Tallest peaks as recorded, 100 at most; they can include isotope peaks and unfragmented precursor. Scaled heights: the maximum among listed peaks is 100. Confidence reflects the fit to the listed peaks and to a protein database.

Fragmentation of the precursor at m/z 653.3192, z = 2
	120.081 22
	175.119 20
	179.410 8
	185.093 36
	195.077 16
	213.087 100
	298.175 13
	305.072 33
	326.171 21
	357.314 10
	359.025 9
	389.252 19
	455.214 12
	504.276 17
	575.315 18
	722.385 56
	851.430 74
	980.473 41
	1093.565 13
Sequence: [+27.9949]-SPLEEFADTLR
Estimated confidence: highly likely, 85%
Molecular formula: C57H88N14O21 | Monoisotopic mass: 1304.6248 Da | Precursor error: -0.8 ppm | Bonds covered: 8 of 10 | Protein match: Small ribosomal subunit protein uS5 (SMACR_07419, A0A8S8ZMB3) | Taxon: Sordaria macrospora | Observed mass: 1304.624 Da
Interpreted peaks: 175.119 (y1) | 389.252 (y3) | 504.276 (y4) | 575.315 (y5) | 722.385 (y6) | 851.430 (y7) | 980.473 (y8) | 1093.565 (y9) | 213.087 (b2) | 326.171 (b3) | 455.214 (b4) | 195.077 (b2-H2O) | 185.093 (a2) | 298.175 (a3) | 120.081 (imm(F))

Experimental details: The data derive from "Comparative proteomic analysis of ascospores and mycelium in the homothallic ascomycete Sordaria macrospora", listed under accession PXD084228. Sample source (organism): Sordaria macrospora. Recorded for this sample: genotype: wild type; medium: SWG medium. Protease for the digest: trypsin. Precursors were fragmented using HCD; instrument: Q Exactive HF.